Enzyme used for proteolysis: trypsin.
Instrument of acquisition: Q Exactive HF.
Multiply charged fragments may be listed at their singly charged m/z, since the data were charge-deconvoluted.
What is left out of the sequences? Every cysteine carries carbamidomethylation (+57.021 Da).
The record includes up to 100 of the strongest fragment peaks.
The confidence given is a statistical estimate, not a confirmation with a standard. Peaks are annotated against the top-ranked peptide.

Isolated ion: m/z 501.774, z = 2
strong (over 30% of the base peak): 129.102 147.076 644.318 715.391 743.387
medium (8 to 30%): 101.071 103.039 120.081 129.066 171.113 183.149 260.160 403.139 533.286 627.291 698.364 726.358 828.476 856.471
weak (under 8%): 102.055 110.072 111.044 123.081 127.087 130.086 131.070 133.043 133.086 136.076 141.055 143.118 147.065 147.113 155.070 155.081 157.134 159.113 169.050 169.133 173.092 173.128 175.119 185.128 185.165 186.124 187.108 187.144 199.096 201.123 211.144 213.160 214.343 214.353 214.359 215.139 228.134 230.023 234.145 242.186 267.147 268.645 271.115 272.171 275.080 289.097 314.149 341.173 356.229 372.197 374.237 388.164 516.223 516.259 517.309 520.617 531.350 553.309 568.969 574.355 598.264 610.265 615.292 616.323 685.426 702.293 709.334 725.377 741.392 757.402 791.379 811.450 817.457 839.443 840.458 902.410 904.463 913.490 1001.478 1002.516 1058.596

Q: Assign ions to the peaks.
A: imm(Q) (101.071), y2-H2O (129.066), imm(C(cam)) (133.043), IG-CO internal (143.118), y2 (147.076), IG internal (171.113), VI-CO internal (185.165), VI internal (213.160), LN internal (228.134), b2 (242.186), y3 (260.160), NC internal (275.080), CQ internal (289.097), b5-NH3^2 (314.149), b3 (356.229), b6^2 (372.197), LNC internal (388.164), NCQ internal (403.139), LNCQ internal (516.223), b4 (516.259), a5 (616.323), b5-NH3 (627.291), b5 (644.318), a6 (715.391), b6-H2O (725.377), b6-NH3 (726.358), b6 (743.387), a7 (828.476), b7-NH3 (839.443), b7 (856.471), b8 (913.490)

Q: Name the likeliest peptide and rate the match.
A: KLNCQVIGA
Estimated confidence: very strong

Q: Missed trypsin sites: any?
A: 1 (after K1).

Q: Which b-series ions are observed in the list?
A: b2, b3, b4, b5, b6, b7 and b8.